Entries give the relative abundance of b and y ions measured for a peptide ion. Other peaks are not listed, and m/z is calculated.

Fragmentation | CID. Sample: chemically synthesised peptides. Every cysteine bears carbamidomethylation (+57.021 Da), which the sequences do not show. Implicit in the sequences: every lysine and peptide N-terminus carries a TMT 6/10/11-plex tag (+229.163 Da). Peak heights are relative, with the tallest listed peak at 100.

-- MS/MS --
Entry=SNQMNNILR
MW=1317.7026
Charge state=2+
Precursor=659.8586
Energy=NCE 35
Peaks
288.203 (9) y2+
317.202 (19) b1+
401.287 (11) y3+
431.245 (22) b2+
444.740 (2) y7++
515.330 (17) y4+
559.304 (65) b3+
629.373 (34) y5+
690.344 (41) b4+
760.413 (35) y6+
804.387 (36) b5+
888.472 (31) y7+
918.430 (100) b6+
1002.515 (45) y8+
1031.514 (85) b7+
1144.598 (82) b8+

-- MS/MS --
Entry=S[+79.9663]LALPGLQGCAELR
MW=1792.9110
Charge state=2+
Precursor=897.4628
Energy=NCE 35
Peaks
397.169 (1) b1+
473.742 (1) y8++
581.290 (5) b3+
694.374 (11) b4+
705.335 (2) y6+
833.393 (2) y7+
848.448 (100) b6+
1100.552 (29) y10+
1213.636 (5) y11+
1284.673 (3) y12+
1397.757 (2) y13+

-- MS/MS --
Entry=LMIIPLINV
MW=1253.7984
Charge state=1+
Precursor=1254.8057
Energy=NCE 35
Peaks
474.295 (21) b2+
555.350 (6) y5+
587.379 (32) b3+
668.434 (2) y6+
700.463 (100) b4+
781.518 (2) y7+
797.516 (1) b5+
910.600 (16) b6+
912.559 (2) y8+
1023.684 (42) b7+
1137.727 (47) b8+

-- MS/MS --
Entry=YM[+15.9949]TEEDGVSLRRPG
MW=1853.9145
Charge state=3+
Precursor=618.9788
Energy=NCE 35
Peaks
421.254 (22) y8++
478.767 (3) y9++
540.269 (2) b2+
543.289 (3) y10++
598.378 (100) y5+
1014.429 (3) b6+

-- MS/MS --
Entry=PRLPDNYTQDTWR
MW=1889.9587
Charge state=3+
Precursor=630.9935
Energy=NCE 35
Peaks
242.166 (4) b2++
298.708 (1) b3++
327.223 (3) b1+
347.234 (1) b4++
361.198 (4) y2+
403.693 (1) y6++
404.748 (55) b5++
462.246 (48) y3+
483.324 (1) b2+
542.246 (12) y8++
543.301 (10) b7++
577.273 (10) y4+
593.825 (9) b8++
596.408 (3) b3+
599.760 (10) y9++
648.286 (4) y10++
657.854 (7) b9++
693.461 (3) b4+
705.331 (12) y5+
715.367 (100) b10++
765.891 (12) b11++
782.879 (4) y12++
806.379 (16) y6+
808.488 (9) b5+
858.931 (13) b12++
922.531 (3) b6+
969.442 (4) y7+
1083.485 (22) y8+
1085.594 (4) b7+

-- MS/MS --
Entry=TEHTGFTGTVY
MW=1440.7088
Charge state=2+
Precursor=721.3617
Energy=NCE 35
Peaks
281.150 (3) y2+
451.732 (9) b6++
460.260 (3) b2+
502.256 (12) b7++
530.767 (15) b8++
540.266 (6) y5+
581.291 (61) b9++
597.319 (15) b3+
630.825 (100) b10++
698.367 (12) b4+
755.389 (6) b5+
845.404 (3) y8+
902.457 (24) b6+
1003.505 (9) b7+
1060.526 (6) b8+

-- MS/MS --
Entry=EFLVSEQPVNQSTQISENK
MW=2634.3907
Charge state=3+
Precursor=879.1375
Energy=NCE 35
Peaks
359.213 (6) b1+
376.276 (27) y1+
474.272 (6) y6++
490.319 (21) y2+
506.281 (9) b2+
524.795 (6) y7++
568.311 (3) y8++
619.361 (30) y3+
632.341 (6) y9++
689.362 (36) y10++
706.393 (100) y4+
718.434 (42) b4+
738.896 (6) y11++
787.423 (79) y12++
805.466 (21) b5+
819.477 (36) y5+
851.452 (64) y13++
915.973 (3) y14++
934.508 (18) b6+
947.536 (21) y6+
959.489 (9) y15++
1009.024 (12) y16++
1048.584 (15) y7+
1062.567 (94) b7+
1065.566 (9) y17++
1135.616 (18) y8+
1139.100 (6) y18++
1258.688 (27) b9+
1263.674 (3) y9+
1372.731 (6) b10+
1377.717 (6) y10+
1500.790 (6) b11+